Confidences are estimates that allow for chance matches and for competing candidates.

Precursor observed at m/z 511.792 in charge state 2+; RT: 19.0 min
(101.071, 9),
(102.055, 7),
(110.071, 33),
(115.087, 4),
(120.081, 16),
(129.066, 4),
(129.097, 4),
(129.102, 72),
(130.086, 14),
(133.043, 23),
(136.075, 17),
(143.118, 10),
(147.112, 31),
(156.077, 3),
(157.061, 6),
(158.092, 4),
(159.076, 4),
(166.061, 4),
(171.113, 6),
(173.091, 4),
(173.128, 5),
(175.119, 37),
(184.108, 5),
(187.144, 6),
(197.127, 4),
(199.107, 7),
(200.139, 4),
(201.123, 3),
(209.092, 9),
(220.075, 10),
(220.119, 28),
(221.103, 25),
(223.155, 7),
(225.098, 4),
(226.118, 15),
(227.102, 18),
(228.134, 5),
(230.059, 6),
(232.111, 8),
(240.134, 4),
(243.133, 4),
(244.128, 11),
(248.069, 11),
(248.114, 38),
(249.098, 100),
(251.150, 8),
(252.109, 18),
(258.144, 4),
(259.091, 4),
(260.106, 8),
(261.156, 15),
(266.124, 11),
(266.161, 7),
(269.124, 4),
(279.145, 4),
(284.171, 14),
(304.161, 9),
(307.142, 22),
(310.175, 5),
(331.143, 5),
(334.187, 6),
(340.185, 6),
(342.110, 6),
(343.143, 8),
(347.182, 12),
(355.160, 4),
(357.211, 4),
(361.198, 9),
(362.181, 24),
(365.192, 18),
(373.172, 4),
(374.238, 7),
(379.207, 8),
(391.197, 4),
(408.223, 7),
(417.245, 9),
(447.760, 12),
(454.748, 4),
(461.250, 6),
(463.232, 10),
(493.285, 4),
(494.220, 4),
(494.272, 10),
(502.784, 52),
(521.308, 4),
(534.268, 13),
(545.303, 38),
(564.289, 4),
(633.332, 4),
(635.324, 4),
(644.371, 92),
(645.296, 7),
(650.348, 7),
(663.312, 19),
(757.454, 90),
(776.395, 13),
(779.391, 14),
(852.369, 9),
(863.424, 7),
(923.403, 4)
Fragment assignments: a1 101.071; Imm-E 102.055; Imm-H 110.071; y1-NH3 158.092; y1 175.119; int VQ-CO 200.139; int HI-CO 223.155; int VQ 228.134; int LE 243.133; b2-H2O 248.114; b2-NH3 249.098; int HI 251.150; b2 266.124; y2 304.161; b3-H2O 361.198; b3-NH3 362.181; b3 379.207; y3 417.245; y7^2+ 447.760; b4-NH3 461.250; precursor-H2O^2+ 502.784; y4 545.303; y5 644.371; y6 757.454
Best candidate: QHIVQLER (firm)
PTMs: none | Elemental formula: C44H75N15O13 | Calculated mass: 1021.5669 Da | Matched intensity: 46% | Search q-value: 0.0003 | Source protein: Vitellogenin-1-like isoform X1 (LOC116292966, A0A6P8HU09) | Location: 1032-1039 | Observed mass: 1021.569 Da | Residues the ladder does not order: none

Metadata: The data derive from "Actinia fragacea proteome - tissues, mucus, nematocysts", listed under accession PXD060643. Species of origin: Actinia fragacea. Proteome survey of the sea anemone Actinia fragacea, comparing the venomous nematocyst extract with four tissues (acrorhagi, tentacles, mesenteric filaments, column) and mucus secretion. Nematocysts were isolated from pooled tentacles of specimen batches, and tissues and mucus were dissected from three specimens, to catalogue toxins, antimicrobial peptides and other bioactive proteins. Recorded for this sample: material: nematocysts; extract: SDT buffer protein extract, trypsin digest. The digesting enzyme was trypsin. Instrument used: Q Exactive HF.